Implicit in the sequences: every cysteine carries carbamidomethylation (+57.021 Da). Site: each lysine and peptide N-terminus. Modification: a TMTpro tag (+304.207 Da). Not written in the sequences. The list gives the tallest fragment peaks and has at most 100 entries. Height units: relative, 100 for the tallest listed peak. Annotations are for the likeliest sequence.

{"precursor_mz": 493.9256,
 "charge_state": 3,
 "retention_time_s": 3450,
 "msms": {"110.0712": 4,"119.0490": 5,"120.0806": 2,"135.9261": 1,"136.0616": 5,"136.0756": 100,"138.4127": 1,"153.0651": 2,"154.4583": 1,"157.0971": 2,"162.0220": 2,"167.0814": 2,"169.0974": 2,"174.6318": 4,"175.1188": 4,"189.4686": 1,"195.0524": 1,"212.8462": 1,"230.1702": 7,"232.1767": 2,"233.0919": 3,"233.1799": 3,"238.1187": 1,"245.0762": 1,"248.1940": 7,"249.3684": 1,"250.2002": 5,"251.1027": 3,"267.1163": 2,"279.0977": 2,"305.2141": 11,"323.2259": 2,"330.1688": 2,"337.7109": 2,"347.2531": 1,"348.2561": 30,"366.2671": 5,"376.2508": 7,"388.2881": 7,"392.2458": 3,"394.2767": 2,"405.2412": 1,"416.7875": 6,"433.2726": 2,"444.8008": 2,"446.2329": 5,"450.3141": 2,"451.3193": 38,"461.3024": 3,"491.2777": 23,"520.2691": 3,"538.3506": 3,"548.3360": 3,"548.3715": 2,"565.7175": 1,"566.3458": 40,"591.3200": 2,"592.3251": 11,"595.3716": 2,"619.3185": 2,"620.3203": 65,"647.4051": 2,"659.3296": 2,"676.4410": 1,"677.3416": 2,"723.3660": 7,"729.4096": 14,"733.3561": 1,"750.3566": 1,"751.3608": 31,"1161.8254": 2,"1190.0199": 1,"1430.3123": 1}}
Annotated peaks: 451.3193 (y1+), 566.3458 (y2+), 729.4096 (y3+), 376.2508 (b1+), 491.2777 (b2+), 620.3203 (b3+), 751.3608 (b4+), 548.3360 (y2-H2O+), 733.3561 (b4-H2O+), 348.2561 (a1+), 592.3251 (a3+), 723.3660 (a4+), 245.0762 (internal DE), 251.1027 (internal YD-CO), 279.0977 (internal YD), 136.0756 (imm(Y)), 305.2141 (whole tag)
First choice: ADEMYDK [near certain]
PTMs: only the fixed ones; Cleavages seen: 6 of 6; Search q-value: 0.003; From protein: Mitochondrial import receptor subunit TOM70 (Tomm70, Q75Q39); Measured neutral mass: 1478.755 Da

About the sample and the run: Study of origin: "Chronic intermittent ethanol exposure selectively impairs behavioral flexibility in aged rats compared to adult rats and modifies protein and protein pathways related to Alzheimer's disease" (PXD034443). The sample was taken from Rattus norvegicus. Digestion protease: trypsin. Acquisition instrument: Q Exactive HF.